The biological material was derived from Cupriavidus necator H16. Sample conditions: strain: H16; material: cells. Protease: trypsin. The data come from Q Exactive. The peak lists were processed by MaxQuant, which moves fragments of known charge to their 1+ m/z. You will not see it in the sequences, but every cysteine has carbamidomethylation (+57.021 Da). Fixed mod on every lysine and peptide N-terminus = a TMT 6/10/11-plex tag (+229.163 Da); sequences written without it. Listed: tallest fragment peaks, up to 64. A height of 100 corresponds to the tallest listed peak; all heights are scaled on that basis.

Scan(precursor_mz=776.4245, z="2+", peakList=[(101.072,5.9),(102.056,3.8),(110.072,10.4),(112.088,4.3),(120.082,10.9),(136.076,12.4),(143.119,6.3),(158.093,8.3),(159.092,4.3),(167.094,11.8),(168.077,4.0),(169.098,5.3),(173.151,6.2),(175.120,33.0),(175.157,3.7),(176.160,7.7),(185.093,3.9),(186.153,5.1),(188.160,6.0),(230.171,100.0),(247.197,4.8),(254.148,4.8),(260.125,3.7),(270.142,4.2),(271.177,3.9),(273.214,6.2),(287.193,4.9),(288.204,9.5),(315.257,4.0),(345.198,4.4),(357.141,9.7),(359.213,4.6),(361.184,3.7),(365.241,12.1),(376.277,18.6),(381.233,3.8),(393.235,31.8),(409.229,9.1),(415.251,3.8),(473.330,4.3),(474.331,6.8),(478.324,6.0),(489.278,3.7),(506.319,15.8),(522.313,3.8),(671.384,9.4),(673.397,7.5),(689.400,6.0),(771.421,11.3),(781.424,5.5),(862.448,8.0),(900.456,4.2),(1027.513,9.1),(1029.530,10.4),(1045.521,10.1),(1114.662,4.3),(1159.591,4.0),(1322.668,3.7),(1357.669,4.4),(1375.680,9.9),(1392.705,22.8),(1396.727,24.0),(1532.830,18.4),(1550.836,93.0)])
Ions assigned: 101.07 = Q immonium | 102.06 = E immonium | 120.08 = F immonium | 230.17 = cleaved tag | 287.19 = b1 | 376.28 = y1 | 415.25 = b2 | 771.42 = b6 | 781.42 = y4 | 900.46 = b7 | 1029.53 = b8-18
Peptide: GQGLADEFEK - 60% / none of these - 40%